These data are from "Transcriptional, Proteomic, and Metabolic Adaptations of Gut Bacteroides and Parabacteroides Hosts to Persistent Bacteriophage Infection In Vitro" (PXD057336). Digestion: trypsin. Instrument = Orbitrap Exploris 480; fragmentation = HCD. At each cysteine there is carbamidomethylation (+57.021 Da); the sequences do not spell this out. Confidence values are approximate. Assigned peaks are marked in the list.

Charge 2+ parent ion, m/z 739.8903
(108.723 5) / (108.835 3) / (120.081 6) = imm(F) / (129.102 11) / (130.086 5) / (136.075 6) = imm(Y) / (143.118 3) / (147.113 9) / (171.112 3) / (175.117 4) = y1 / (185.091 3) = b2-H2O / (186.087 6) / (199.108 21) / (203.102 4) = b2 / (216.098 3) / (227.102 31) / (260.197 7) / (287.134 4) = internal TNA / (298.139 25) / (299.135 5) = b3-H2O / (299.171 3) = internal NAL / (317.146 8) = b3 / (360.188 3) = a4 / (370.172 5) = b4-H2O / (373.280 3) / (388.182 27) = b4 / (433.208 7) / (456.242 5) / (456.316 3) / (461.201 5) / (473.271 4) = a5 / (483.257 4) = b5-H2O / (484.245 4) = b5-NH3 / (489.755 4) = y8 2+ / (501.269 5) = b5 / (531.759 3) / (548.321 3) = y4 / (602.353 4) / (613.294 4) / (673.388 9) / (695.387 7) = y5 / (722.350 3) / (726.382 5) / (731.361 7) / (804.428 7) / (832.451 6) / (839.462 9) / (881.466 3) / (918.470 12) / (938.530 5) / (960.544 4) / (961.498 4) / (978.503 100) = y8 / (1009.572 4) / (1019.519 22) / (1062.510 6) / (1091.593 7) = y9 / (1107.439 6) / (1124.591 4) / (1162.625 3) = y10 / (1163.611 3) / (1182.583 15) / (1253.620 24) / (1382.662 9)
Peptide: TTNALPGEFPYLR (90%)
Mass error: +6.4 ppm
Matched intensity: 40%
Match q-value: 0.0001
Species: Bacteroides intestinalis
Stretches of unproven order: P6-E8, P10-L12